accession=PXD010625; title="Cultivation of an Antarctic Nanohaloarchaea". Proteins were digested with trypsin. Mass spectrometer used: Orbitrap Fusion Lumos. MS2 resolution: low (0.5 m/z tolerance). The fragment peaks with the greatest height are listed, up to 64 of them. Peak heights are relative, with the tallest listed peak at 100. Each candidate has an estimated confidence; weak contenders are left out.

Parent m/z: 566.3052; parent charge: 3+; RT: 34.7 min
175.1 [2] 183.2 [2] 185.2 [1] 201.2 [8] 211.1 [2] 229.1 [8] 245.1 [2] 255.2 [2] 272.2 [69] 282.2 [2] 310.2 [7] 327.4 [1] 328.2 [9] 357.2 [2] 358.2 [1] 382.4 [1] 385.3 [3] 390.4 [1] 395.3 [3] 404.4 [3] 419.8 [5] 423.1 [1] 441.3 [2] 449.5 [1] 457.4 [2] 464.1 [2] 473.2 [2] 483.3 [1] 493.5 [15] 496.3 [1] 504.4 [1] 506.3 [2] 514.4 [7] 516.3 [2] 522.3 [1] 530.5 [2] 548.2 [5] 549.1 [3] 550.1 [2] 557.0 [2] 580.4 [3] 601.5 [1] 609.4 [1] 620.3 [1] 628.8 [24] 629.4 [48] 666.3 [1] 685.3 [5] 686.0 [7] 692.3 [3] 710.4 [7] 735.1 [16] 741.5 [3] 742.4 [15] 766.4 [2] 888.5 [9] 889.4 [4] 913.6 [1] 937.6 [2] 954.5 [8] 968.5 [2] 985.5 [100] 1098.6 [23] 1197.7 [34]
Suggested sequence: EVVLPFDRLPGSDPR
Assignment confidence: very strong
Modifications: none
Chemical formula: C76H121N21O23
Neutral mass: 1695.894 Da
Residues the ladder does not order: E1-V2, F6-R8, L9-D13
Matched peaks:
175.1 [2][y1] 183.2 [2][n/a] 185.2 [1][n/a] 201.2 [8][a2] 211.1 [2][b2-H2O] 229.1 [8][b2] 245.1 [2][n/a] 255.2 [2][y2-NH3] 272.2 [69][y2] 282.2 [2][n/a] 310.2 [7][b3-H2O] 327.4 [1][n/a] 328.2 [9][b3] 357.2 [2][n/a] 358.2 [1][n/a] 382.4 [1][n/a] 385.3 [3][n/a] 390.4 [1][n/a] 395.3 [3][n/a] 404.4 [3][n/a] 419.8 [5][n/a] 423.1 [1][n/a] 441.3 [2][b4] 449.5 [1][n/a] 457.4 [2][n/a] 464.1 [2][n/a] 473.2 [2][n/a] 483.3 [1][n/a] 493.5 [15][n/a] 496.3 [1][n/a] 504.4 [1][n/a] 506.3 [2][n/a] 514.4 [7][n/a] 516.3 [2][n/a] 522.3 [1][n/a] 530.5 [2][n/a] 548.2 [5][n/a] 549.1 [3][n/a] 550.1 [2][n/a] 557.0 [2][n/a] 580.4 [3][y10 2+] 601.5 [1][n/a] 609.4 [1][n/a] 620.3 [1][n/a] 628.8 [24][y11 2+] 629.4 [48][n/a] 666.3 [1][n/a] 685.3 [5][n/a] 686.0 [7][n/a] 692.3 [3][n/a] 710.4 [7][n/a] 735.1 [16][y13 2+] 741.5 [3][y7] 742.4 [15][n/a] 766.4 [2][n/a] 888.5 [9][n/a] 889.4 [4][n/a] 913.6 [1][n/a] 937.6 [2][n/a] 954.5 [8][n/a] 968.5 [2][n/a] 985.5 [100][n/a] 1098.6 [23][n/a] 1197.7 [34][n/a]